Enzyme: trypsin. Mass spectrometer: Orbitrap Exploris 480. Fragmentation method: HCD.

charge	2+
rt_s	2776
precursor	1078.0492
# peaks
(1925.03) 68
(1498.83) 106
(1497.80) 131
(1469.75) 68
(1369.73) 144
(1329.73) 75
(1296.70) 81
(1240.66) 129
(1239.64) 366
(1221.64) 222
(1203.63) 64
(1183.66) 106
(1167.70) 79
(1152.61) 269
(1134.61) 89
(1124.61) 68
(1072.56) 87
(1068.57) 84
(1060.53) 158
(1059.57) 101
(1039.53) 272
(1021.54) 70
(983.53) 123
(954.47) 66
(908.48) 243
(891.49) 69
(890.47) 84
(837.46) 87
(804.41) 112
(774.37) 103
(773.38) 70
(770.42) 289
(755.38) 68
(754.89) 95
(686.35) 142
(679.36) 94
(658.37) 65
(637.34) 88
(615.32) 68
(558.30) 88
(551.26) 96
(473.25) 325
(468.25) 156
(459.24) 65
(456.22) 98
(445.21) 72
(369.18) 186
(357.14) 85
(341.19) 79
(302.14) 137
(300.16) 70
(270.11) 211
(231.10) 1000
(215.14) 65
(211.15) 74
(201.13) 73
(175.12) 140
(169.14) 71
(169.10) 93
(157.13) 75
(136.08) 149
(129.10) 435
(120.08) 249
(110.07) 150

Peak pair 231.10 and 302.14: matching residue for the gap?
A difference of 71.04 is observed; it matches alanine (A), residue mass 71.04.

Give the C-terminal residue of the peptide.
Aspartate (D)

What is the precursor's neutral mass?
Using (m/z − 1.00728) × 2, the mass is 2154.084 Da.

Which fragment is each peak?
231.10 is y2 +PD, 302.14 is y3 +A, 300.16 is b3 +EGL, 637.34 is b6 +SHL, 837.46 is b8 +SL, 908.48 is b9 +A, 1039.53 is b10 +M, 1152.61 is b11 +L, 1239.64 is b12 +S, 754.89 is b15²⁺ +PGD, 804.41 is b16²⁺ +V, 1925.03 is b19 +VFA, 369.18 is b4-H2O, 890.47 is b9-H2O, 1021.54 is b10-H2O, 1134.61 is b11-H2O, 1221.64 is b12-H2O, 1124.61 is a11, 169.10 is int(AP), 201.13 is int(LS), 270.11 is int(PGD), 357.14 is int(SPGD), 615.32 is int(PGDVVF), 110.07 is imm. H, 120.08 is imm. F

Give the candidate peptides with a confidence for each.
EGLSHLSLAMLSPGDVVFAPD
Assignment confidence: 99%

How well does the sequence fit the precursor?
With a calculated m/z of 1078.0406, the error comes to +8.0 ppm.

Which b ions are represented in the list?
b3, b6, b8, b9, b10, b11, b12, b15, b16 and b19.

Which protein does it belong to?
Aminotransferase (DVU_0891, Q72DN8, Nitratidesulfovibrio vulgaris), residues 105 to 125.